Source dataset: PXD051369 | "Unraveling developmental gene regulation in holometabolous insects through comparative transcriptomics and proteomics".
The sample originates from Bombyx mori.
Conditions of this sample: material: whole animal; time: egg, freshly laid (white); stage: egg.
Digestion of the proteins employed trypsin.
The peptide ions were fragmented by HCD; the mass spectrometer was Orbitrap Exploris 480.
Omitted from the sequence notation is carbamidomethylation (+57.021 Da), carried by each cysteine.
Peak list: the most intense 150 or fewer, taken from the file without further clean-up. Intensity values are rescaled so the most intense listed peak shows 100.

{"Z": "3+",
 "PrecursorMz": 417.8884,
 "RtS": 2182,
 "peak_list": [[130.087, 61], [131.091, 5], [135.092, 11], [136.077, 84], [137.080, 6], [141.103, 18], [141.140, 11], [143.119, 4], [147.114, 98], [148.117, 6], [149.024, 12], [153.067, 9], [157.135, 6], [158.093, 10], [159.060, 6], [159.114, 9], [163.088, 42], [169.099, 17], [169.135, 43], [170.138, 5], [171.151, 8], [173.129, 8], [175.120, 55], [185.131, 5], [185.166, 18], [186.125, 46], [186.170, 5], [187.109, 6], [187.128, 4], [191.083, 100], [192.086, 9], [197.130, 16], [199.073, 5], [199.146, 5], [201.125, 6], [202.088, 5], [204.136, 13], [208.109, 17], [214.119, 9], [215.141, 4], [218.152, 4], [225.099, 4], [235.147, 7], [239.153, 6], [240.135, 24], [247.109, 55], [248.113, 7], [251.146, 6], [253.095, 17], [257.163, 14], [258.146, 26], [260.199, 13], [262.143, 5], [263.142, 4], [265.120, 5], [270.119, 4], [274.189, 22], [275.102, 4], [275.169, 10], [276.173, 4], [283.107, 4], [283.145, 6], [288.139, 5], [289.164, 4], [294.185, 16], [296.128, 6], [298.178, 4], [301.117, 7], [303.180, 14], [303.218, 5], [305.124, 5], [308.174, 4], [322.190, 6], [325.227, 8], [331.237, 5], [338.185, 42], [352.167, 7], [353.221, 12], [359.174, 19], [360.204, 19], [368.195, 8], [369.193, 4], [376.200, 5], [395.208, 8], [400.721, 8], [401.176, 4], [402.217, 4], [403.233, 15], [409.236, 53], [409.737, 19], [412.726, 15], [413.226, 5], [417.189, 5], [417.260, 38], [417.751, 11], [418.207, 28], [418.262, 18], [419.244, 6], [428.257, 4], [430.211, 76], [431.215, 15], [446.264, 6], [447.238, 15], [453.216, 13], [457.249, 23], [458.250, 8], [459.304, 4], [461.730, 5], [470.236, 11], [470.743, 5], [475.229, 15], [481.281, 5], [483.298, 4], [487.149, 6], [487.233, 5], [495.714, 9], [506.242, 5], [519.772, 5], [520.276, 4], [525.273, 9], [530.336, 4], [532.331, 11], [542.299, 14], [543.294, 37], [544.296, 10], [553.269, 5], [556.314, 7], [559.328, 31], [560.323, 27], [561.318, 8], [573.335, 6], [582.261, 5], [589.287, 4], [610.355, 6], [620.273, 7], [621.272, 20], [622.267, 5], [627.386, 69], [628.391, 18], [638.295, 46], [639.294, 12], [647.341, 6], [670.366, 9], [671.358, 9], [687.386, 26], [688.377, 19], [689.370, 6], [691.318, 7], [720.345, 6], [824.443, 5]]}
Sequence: NVVDHQGVEVR
Confidence in the match: 0.99
Calculated monoisotopic mass: 1250.6367 Da
Bonds covered: 8 of 10
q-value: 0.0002
Protein match: Large ribosomal subunit protein bL19m (A0A8R1WN25)
Location: 142-152
Taxon: Bombyx mori
Precursor neutral mass: 1250.643 Da
Order not fixed by the main ion series: N1-V2, G7-V8
Ion assignments:
- y(1), 175.120
- y(2), 274.189
- y(3), 403.233
- y(5), 559.328
- y(6), 687.386
- y(7), 824.443
- y(7)++, 412.726
- y(8)++, 470.236
- y(9)++, 519.772
- b(2), 214.119
- b(5)++, 283.145
- y(1)-NH3, 158.093
- y(2)-NH3, 257.163
- y(5)-NH3, 542.299
- y(6)-NH3, 670.366
- y(8)-NH3++, 461.730
- a(2), 186.125
- a(2) iso1, 187.128
- y(7)++ iso1, 413.226
- y(9)++ iso1, 520.276